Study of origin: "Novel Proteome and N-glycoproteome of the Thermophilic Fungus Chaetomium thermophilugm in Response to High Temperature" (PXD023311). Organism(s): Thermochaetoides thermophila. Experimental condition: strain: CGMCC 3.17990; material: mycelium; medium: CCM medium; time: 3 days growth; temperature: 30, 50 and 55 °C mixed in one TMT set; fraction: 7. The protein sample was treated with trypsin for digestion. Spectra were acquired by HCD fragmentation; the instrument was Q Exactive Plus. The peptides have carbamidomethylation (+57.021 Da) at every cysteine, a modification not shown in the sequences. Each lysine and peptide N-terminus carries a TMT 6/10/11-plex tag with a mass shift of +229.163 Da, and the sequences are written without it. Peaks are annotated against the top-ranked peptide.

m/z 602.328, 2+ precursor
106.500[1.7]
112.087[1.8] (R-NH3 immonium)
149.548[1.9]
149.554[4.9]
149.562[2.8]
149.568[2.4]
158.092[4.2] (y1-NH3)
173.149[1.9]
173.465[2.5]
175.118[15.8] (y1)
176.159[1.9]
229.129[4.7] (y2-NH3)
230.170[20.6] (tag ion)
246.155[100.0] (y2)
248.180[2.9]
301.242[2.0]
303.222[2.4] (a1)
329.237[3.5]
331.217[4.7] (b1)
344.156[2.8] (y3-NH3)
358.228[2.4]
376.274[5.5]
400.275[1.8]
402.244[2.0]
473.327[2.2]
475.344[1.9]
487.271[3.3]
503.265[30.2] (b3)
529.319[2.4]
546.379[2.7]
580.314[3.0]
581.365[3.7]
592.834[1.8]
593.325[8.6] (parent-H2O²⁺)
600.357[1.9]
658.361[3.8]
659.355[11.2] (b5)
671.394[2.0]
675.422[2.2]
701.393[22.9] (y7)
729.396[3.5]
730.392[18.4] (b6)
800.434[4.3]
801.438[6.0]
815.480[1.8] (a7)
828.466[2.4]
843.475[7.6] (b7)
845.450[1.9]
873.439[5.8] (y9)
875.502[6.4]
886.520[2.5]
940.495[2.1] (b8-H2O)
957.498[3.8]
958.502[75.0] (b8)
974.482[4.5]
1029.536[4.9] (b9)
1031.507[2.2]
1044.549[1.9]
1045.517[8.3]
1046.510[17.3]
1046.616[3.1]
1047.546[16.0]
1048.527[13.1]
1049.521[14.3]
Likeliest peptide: TGDVGALDAR, probability 0.99
Modified residues: only the fixed ones
Chemical formula: C47[13C]4H87N14[15N]O18
Explained intensity: 65%
Bonds covered: 7 of 9
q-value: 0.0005
From protein: Acetyl-CoA synthetase-like protein (CTHT_0010770, G0S0P6)
Organism: Chaetomium thermophilum
Neutral mass: 1202.641 Da
Order not fixed by the main ion series: G2-D3, V4-G5
Probable co-eluting peptide: VAEEAVK/2 at m/z 602.37, with 376.274 y1, 400.275 b2, 475.344 y2, 529.319 b3, 546.379 y3, 658.361 b4, 675.422 y4, 729.396 b5, 828.466 b6, 875.502 y6